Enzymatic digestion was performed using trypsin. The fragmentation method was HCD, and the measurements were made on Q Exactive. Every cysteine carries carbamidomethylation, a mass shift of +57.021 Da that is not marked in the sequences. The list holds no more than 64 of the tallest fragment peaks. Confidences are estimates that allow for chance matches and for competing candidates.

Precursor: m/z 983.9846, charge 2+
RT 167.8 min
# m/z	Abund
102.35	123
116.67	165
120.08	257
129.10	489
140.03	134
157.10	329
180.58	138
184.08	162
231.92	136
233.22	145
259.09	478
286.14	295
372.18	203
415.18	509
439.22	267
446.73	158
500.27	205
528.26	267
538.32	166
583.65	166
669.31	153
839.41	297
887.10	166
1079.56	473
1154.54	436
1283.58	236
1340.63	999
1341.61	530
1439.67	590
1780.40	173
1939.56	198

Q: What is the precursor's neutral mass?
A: 1965.955 Da. Working: subtract the proton mass 1.00728 from the m/z, then multiply by 2.

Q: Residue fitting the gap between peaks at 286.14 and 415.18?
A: Gap: 129.04 | Match: glutamate (E) | Residue mass: 129.04

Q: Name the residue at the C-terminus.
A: Lysine [K].

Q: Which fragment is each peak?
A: a2 at 129.10, b2 at 157.10, int(EE) at 259.09, b3 at 286.14, int(EEI) at 372.18, b4 at 415.18, y3 at 439.22, a5 at 500.27, b5 at 528.26, y5 at 669.31, y7 at 839.41, y10 at 1154.54, y11 at 1283.58, y12 at 1340.63, y13 at 1439.67

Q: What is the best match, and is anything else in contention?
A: GVEEIVGEDLSGLTEYEK - 0.99